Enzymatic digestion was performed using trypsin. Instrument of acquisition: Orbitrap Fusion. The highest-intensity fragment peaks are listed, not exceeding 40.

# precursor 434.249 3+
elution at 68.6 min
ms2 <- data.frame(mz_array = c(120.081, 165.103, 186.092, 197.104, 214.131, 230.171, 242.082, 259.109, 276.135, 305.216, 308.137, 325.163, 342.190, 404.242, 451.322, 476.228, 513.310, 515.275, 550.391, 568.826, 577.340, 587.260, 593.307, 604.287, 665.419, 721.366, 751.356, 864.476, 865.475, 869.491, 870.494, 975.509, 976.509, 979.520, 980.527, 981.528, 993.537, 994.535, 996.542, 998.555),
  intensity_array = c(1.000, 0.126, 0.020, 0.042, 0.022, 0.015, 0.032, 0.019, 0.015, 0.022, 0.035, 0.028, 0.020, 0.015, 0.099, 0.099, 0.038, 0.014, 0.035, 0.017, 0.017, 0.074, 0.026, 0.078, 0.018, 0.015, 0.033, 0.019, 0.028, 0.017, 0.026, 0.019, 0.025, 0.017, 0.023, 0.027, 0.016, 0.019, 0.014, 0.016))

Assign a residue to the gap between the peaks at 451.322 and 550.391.
The step is 99.069; valine (V) has residue mass 99.068 and matches it.

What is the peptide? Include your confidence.
FQGRFDVK[TMTpro]
Assignment confidence: 0.98
Alternative assignments: none

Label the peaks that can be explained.
451.32 → y1+
550.39 → y2+
665.42 → y3+
513.31 → y6++
577.34 → y7++
276.14 → b2+
751.36 → b6+
568.83 → y7-NH3++
259.11 → b2-NH3+
214.13 → int. GR
342.19 → int. QGR
476.23 → int. GRFD
120.08 → imm F
305.22 → intact tag

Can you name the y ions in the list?
y1, y2, y3, y6 and y7.

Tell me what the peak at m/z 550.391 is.
What appears at m/z 550.391 is y2+, namely the last 2 residues (VK), charge 1+.